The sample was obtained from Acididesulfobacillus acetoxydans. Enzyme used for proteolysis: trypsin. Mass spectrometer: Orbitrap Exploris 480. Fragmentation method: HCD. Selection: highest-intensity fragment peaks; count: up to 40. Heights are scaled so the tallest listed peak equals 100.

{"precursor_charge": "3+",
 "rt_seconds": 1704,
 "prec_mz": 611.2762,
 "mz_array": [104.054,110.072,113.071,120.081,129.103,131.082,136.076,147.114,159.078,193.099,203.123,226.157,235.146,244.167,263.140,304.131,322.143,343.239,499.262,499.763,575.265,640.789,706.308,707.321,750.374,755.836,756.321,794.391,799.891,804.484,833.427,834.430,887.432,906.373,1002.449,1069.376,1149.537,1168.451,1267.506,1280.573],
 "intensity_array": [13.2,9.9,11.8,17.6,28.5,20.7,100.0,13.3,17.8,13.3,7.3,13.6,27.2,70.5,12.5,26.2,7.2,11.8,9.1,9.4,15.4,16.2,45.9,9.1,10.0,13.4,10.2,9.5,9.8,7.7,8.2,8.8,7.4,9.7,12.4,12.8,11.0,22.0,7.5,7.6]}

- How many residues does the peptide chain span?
  15 residues in total.

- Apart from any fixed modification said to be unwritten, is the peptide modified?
  No, none.

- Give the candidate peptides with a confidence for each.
  GTYVMMFDHYEDVPK
How sure: confident, 99%

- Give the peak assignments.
  104.05: imm. M
110.07: imm. H
120.08: imm. F
129.10: y1-H2O
131.08: a2
136.08: imm. Y
147.11: y1
159.08: b2
226.16: y2-H2O
235.15: int YV-CO
244.17: y2
263.14: int YV
304.13: b3-H2O
322.14: b3
343.24: y3
575.27: y9 2+
640.79: y10 2+
706.31: y11 2+
750.37: y6
755.84: y12 2+
887.43: y7
1002.45: y8
1149.54: y9
1280.57: y10

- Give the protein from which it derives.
  Elongation factor G (fusA, A0A8S0W1Y7), residues 665 to 679.

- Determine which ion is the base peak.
  The peak at m/z 136.076 comes from imm. Y, that is, the immonium ion of tyrosine.